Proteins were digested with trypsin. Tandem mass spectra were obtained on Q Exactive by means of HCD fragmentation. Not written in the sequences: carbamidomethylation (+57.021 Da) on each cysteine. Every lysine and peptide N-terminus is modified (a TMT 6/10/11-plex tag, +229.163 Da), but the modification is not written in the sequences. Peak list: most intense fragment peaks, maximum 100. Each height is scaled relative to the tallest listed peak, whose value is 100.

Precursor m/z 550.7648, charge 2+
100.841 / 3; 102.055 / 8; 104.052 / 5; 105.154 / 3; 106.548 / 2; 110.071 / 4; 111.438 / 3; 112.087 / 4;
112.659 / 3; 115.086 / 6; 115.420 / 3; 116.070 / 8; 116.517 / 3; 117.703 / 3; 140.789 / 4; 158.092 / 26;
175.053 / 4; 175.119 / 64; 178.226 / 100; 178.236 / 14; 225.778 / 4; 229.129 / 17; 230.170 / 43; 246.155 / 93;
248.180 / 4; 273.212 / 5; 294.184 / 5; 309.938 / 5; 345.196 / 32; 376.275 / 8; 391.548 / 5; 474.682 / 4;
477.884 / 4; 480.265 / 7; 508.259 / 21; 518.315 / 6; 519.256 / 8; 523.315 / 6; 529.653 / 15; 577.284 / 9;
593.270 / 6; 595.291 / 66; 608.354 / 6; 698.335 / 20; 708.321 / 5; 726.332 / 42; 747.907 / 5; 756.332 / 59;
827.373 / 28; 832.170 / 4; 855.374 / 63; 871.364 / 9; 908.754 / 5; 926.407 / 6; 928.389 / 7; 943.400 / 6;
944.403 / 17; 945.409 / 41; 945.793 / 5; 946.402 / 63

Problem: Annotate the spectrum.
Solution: 175.119 y1 | 246.155 y2 | 593.270 y5 | 756.332 y6 | 345.196 b1 | 508.259 b2 | 595.291 b3 | 726.332 b4 | 855.374 b5 | 926.407 b6 | 158.092 y1-NH3 | 229.129 y2-NH3 | 577.284 b3-H2O | 708.321 b4-H2O | 480.265 a2 | 698.335 a4 | 827.373 a5 | 102.055 imm E | 104.052 imm M | 112.087 imm R-NH3 | 230.170 tag ion

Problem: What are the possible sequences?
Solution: DYSMEAR (confidence 0.98)

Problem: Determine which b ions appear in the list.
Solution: b1, b2, b3, b4, b5 and b6.